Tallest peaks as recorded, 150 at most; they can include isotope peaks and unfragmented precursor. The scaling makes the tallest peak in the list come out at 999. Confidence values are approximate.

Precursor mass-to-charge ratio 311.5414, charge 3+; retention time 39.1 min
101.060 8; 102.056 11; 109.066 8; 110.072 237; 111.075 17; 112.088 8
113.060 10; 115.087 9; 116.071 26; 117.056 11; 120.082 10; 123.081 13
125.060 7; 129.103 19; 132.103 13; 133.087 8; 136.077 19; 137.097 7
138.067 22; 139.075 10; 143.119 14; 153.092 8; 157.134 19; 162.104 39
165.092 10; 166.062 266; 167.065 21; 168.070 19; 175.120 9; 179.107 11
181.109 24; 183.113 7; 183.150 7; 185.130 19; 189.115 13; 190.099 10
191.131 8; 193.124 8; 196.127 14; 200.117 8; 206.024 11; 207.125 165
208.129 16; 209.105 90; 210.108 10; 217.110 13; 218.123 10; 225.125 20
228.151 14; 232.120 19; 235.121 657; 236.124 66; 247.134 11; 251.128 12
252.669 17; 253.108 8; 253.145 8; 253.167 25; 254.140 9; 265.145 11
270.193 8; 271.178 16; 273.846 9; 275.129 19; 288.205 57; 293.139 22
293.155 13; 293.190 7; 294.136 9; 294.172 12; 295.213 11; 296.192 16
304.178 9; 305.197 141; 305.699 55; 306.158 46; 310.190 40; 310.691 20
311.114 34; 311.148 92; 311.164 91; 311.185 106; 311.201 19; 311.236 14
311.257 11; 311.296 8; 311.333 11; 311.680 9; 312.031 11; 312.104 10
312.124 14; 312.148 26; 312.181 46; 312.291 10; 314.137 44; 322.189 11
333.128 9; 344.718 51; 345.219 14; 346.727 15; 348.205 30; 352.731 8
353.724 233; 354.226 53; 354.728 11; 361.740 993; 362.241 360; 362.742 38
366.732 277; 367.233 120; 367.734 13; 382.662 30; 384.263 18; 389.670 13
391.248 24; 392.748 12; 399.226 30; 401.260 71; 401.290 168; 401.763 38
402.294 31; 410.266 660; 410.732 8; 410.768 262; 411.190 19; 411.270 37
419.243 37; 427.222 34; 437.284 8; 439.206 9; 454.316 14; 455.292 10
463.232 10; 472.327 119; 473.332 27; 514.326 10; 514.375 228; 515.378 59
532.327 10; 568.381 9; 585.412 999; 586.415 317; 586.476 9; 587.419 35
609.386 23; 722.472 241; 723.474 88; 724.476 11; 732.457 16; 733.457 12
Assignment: LPHAILRL
Match confidence: 99%
Chemical formula: C44H77N13O9
Precursor mass error: +6.0 ppm
Bonds covered: 7 of 7
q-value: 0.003
Observed mass: 931.602 Da
Order taken from the database: none
Peak identities:
110.07  Imm-H
111.08  Imm-H isotope
112.09  Imm-R-17
132.10  y1
157.13  int AI-28
181.11  int HA-28
183.15  a2
185.13  int AI
207.13  int PH-28
208.13  int PH-28 isotope
209.11  int HA
210.11  int HA isotope
235.12  int PH
236.12  int PH isotope
270.19  y2-18
271.18  y2-17
273.85  y7^3+
288.21  y2
306.16  int PHA
322.19  int HAI
348.21  b3
361.74  y6^2+
362.24  y6^2+ isotope
362.74  y6^2+ 2nd isotope
384.26  y3-17
391.25  a4
392.75  b7-17^2+
401.26  b7^2+
401.29  y3
401.76  b7^2+ isotope
402.29  y3 isotope
410.27  y7^2+
410.77  y7^2+ isotope
411.27  y7^2+ 2nd isotope
419.24  b4
454.32  int AILR
514.38  y4
515.38  y4 isotope
532.33  b5
568.38  y5-17
585.41  y5
586.42  y5 isotope
587.42  y5 2nd isotope
722.47  y6
723.47  y6 isotope
724.48  y6 2nd isotope

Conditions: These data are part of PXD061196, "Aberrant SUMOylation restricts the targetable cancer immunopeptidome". The biological material was derived from Homo sapiens. Sample conditions: strain: Karpas-1106P; material: cells (cell line); health: primary mediastinal large B-cell lymphoma; extract: HLA class-I bound peptides (W6/32 immunopurification). Note that the peptides were measured with no protease digestion. Instrument and fragmentation method: Q Exactive, HCD.